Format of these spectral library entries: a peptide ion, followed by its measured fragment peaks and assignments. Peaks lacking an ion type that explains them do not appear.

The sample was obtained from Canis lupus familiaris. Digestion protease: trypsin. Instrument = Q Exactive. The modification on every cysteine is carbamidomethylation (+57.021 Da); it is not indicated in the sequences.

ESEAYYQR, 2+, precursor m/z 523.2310
136.08 499 imm. Y
173.09 320 internal EA-CO
175.12 499 y1
199.07 402 b2-H2O
201.09 497 internal EA
303.18 164 y2
328.11 404 b3-H2O
399.15 181 b4-H2O
466.24 999 y3
629.30 888 y4
700.34 589 y5
Certainty: secure

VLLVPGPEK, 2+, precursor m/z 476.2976
129.10 123 y1-H2O
130.09 117 y1-NH3
147.11 195 y1
185.16 566 a2
197.13 372 internal VP
199.18 99 internal LL-CO
213.16 537 b2
227.17 90 internal LL
258.14 203 y2-H2O
326.24 161 b3
373.21 155 y3
381.18 177 internal PGPE
430.23 101 y4
509.27 107 y5-H2O
527.28 999 y5
626.35 156 y6
739.44 171 y7
852.51 31 y8
Certainty: secure

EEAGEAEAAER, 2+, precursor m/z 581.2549
129.07 135 internal AG
175.12 240 y1
187.07 380 internal GE
201.09 72 internal EA
231.10 323 a2
241.08 345 b2-H2O
258.11 338 internal EAG
259.09 224 b2
304.16 55 y2
312.12 316 b3-H2O
369.14 235 b4-H2O
375.20 150 y3
446.24 550 y4
557.27 56 y5-H2O
575.28 529 y5
646.32 999 y6
775.36 228 y7
832.38 597 y8
903.42 671 y9
Certainty: secure